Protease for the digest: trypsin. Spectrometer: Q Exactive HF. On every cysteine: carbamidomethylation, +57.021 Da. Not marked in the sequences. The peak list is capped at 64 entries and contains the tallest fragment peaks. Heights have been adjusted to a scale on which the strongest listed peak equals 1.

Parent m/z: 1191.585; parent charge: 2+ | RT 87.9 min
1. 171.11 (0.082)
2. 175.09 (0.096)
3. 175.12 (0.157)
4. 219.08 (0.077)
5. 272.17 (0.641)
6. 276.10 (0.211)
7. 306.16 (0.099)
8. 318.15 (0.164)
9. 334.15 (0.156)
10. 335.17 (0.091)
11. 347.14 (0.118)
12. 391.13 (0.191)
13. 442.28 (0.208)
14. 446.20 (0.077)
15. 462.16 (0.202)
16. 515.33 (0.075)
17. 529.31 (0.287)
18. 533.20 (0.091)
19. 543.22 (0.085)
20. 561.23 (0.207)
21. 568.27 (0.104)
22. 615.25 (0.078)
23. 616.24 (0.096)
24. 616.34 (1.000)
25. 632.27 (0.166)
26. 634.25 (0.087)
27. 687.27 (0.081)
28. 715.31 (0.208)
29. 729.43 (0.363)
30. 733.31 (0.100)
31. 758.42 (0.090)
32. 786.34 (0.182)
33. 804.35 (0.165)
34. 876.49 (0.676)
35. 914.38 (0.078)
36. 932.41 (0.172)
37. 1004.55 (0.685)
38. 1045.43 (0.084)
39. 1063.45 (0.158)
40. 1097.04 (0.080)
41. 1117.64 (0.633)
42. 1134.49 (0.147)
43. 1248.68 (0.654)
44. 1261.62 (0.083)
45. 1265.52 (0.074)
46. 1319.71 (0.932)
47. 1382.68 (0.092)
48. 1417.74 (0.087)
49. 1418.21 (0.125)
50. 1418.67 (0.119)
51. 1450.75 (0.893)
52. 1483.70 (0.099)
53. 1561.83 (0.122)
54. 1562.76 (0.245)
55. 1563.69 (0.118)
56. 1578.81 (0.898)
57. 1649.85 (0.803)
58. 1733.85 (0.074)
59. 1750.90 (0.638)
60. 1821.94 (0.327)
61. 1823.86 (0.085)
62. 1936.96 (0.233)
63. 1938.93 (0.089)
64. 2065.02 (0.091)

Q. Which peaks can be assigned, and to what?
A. y1 +R 175.12; y2 +P 272.17; y4 +GL 442.28; y5 +S 529.31; y6 +S 616.34; y7 +I 729.43; y8 +F 876.49; y9 +Q 1004.55; y10 +L 1117.64; y11 +M 1248.68; y12 +A 1319.71; y13 +M 1450.75; y14 +Q 1578.81; y15 +A 1649.85; y16 +T 1750.90; y17 +A 1821.94; y18 +D 1936.96; y19 +Q 2065.02; b2 +VA 171.11; b3 +M(+15.99) 318.15; b4 +Q 446.20; b5 +D 561.23; b6 +A 632.27; b7 +T 733.31; b8 +A 804.35; b9 +Q 932.41; b10 +M 1063.45; b11 +A 1134.49; b12 +M 1265.52; y16-NH3 1733.85; b5-H2O 543.22; b6-CH4SO 568.27; b6-NH3 615.25; b7-H2O 715.31; b8-H2O 786.34; b10-H2O 1045.43; int AM(+15.99) 219.08; int M(+15.99)Q 276.10; int AM(+15.99)Q 347.14; int M(+15.99)QD 391.13; int AM(+15.99)QD 462.16

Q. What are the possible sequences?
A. VAM(+15.99)QDATAQMAMLQFISSGLPR
Confidence: 0.99

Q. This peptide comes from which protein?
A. Aconitate hydratase, mitochondrial (A0A7M7IW42), residues 101 to 122.

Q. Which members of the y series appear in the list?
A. y1, y2, y4, y5, y6, y7, y8, y9, y10, y11, y12, y13, y14, y15, y16, y17, y18 and y19.

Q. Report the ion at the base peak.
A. You are looking at y6 at m/z 616.34, which corresponds to the last 6 residues (SSGLPR), charge 1+.